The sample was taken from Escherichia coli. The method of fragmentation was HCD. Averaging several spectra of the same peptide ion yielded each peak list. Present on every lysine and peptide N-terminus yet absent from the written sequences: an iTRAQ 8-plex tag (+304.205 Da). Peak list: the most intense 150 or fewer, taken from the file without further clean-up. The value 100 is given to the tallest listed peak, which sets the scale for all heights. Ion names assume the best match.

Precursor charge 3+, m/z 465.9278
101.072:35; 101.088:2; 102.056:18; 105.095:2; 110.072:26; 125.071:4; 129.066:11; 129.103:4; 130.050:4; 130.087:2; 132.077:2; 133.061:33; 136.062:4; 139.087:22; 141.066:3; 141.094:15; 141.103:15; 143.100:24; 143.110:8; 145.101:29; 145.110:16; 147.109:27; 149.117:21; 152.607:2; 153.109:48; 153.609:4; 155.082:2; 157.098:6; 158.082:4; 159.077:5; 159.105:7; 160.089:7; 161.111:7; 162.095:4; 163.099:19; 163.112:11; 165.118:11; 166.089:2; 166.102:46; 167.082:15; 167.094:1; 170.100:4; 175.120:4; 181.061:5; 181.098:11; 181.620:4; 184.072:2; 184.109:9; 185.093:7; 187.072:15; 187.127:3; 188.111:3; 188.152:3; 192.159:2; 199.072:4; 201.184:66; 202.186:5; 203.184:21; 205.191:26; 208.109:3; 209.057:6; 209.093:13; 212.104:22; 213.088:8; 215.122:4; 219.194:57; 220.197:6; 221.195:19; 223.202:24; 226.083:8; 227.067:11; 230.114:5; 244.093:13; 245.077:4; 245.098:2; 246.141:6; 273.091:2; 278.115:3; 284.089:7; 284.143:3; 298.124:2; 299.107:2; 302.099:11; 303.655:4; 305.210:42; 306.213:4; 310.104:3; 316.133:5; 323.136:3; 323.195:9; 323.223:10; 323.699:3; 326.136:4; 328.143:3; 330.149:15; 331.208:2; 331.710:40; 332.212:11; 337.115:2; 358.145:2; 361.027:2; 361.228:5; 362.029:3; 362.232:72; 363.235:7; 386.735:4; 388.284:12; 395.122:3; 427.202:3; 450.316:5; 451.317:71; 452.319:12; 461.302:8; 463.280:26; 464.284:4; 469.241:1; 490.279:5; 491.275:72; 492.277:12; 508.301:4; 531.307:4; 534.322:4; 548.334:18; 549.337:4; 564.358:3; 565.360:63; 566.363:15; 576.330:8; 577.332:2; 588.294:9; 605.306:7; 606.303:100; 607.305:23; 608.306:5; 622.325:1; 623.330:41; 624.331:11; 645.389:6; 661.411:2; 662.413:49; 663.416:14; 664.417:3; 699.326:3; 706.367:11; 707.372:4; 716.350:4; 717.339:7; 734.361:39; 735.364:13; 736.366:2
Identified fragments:
- y1 +K, 451.317
- y2 +N, 565.360
- y3 +P, 662.413
- y3++, 331.710
- b1 +G, 362.232
- b2 +E, 491.275
- b3 +D, 606.303
- b4 +Q, 734.361
- y2-NH3, 548.334
- y3-NH3, 645.389
- y3-NH3++, 323.195
- b3-H2O, 588.294
- b4-H2O, 716.350
- b4-NH3, 717.339
- a2, 463.280
- a4, 706.367
- immonium Q, 101.072
- immonium E, 102.056
- whole tag, 305.210
- whole tag isotope, 306.213
- y3-NH3++ isotope, 323.699
- y3++ isotope, 332.212
- b1 isotope, 363.235
- y1 isotope, 452.319
- a2 isotope, 464.284
- b2 isotope, 492.277
- y2-NH3 isotope, 549.337
- y2 isotope, 566.363
- b3 isotope, 607.305
- b3 2nd isotope, 608.306
- y3 isotope, 663.416
- y3 2nd isotope, 664.417
- a4 isotope, 707.372
- b4 isotope, 735.364
- b4 2nd isotope, 736.366
Best match: GEDQPNK
Est. probability: 99%
Also possible: nothing close
Calculated mass: 1394.7615 Da
Bond coverage: 6 of 6
Protein: Fructose-bisphosphate aldolase class 2 (fbaA, P0AB71)
Position in protein: 320-326
Taxon: Escherichia coli
Order not shown by the fragments: none